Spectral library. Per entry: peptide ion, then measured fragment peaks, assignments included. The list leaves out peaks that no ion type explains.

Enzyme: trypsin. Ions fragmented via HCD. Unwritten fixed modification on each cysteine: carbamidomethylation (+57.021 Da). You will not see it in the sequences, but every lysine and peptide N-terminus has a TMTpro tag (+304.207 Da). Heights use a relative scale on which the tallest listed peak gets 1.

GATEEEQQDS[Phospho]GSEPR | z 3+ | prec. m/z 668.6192
101.070=0.097 imm. Q
102.054=0.339 imm. E
175.118=0.088 y(1)
240.096=0.198 internal EQ-H2O
241.080=0.170 internal EE-H2O
255.144=0.077 y(2)-NH3
257.123=0.043 internal QQ
258.107=0.071 internal EQ
259.091=0.146 internal EE
272.170=1.000 y(2)
362.234=0.095 b(1)
365.160=0.039 y(7)-H3PO4++
401.212=0.127 y(3)
405.276=0.042 a(2)
433.271=0.322 b(2)
469.171=0.039 y(8)-H2O++
488.244=0.094 y(4)
506.323=0.040 a(3)
516.307=0.211 b(3)-H2O
533.201=0.045 y(9)-H2O++
534.318=0.476 b(3)
545.265=0.192 y(5)
614.286=0.246 y(6)-H3PO4
635.365=0.102 a(4)
645.349=0.064 b(4)-H2O
663.360=0.914 b(4)
712.263=0.084 y(6)
729.312=0.795 y(7)-H3PO4
764.407=0.112 a(5)
774.391=0.063 b(5)-H2O
792.402=0.871 b(5)
827.289=0.086 y(7)
857.370=0.232 y(8)-H3PO4
893.449=0.083 a(6)
903.433=0.056 b(6)-H2O
921.444=0.511 b(6)
937.336=0.083 y(8)-H2O
938.322=0.133 y(8)-NH3
985.428=0.079 y(9)-H3PO4
1021.506=0.039 a(7)
1031.490=0.040 b(7)-H2O
1049.501=0.194 b(7)
1066.379=0.078 y(9)-NH3
1114.469=0.057 y(10)-H3PO4
1177.559=0.043 b(8)
Confidence: 99%

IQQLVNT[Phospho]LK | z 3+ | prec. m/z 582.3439
101.071=0.037 imm. Q
305.213=0.131 cleaved tag
381.244=0.087 y(4)-H3PO4++
390.302=0.046 a(1)
418.297=0.207 b(1)
451.318=1.000 y(1)
546.355=0.107 b(2)
564.402=0.175 y(2)
647.439=0.059 y(3)-H3PO4
674.412=0.300 b(3)
761.480=0.119 y(4)-H3PO4
787.496=0.209 b(4)
859.458=0.030 y(4)
886.562=0.096 b(5)
1000.603=0.035 b(6)
Confidence: 99%